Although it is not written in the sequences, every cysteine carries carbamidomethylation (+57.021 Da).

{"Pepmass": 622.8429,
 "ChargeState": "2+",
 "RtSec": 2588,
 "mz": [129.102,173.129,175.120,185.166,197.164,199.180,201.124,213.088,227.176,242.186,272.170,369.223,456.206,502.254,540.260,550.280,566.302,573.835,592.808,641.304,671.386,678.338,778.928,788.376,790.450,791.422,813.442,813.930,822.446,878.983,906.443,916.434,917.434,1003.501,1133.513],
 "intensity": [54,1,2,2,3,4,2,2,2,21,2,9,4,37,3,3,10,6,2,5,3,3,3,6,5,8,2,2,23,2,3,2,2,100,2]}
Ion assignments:
175.12	y1 +R
272.17	y2 +P
550.28	y4 +FM
678.34	y5 +Q
791.42	y6 +L
906.44	y7 +D
1003.50	y8 +P
502.25	y8^2+
566.30	y9^2+ +K
242.19	b2 +IK
213.09	internal PD
Peptide candidates:
* IKPDLQFMPR [confident]
Molecular formula: C57H93N15O14S; Calculated mass: 1243.6747 Da; Precursor error: -2.8 ppm; Explained intensity: 56%; Backbone bonds with an ion: 8 of 9; Order not shown by the fragments: F7-M8

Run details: Taxon: Homo sapiens. Fragmentation type: HCD.